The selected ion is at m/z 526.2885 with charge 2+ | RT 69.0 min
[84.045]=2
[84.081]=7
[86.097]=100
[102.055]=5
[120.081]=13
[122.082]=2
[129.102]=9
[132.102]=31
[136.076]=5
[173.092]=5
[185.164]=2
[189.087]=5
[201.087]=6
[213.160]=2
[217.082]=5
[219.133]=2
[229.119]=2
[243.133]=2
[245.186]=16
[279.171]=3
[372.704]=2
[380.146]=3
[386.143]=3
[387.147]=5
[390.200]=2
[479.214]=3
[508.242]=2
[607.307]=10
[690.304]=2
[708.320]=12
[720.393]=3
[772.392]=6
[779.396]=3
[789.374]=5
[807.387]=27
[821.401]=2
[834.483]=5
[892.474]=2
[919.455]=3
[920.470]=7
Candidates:
1. AEKSYEVLL - highly likely
2. AEVSSSFVIL - less likely
Modified residues: none; Molecular formula: C48H78N10O16; Error: +2.6 ppm; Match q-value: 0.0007; Protein's organism: Homo sapiens
Peak labels (first sequence): 84.045 is Imm-E-H2O; 84.081 is Imm-K-NH3; 86.097 is Imm-L/I; 102.055 is Imm-E; 132.102 is y1+; 136.076 is Imm-Y; 173.092 is a2+; 185.164 is int VL-CO; 201.087 is b2+; 213.160 is int VL; 229.119 is int EV; 245.186 is y2+; 380.146 is int SYE; 479.214 is int SYEV; 508.242 is int EKSY; 690.304 is b6-H2O+; 708.320 is b6+; 779.396 is a7+; 789.374 is b7-H2O+; 807.387 is b7+; 892.474 is a8+; 920.470 is b8+

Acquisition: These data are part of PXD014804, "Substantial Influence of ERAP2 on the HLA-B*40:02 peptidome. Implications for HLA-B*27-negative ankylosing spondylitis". In terms of species, the sample is from Homo sapiens. Recorded for this sample: strain: HMy2.C1R transfected with HLA-B*40:02; material: B lymphoblastoid cells; extract: HLA class I-bound peptides (W6/32 immunoaffinity, acid elution). Protease digestion: not performed. Precursors were fragmented using HCD; instrument: Q Exactive.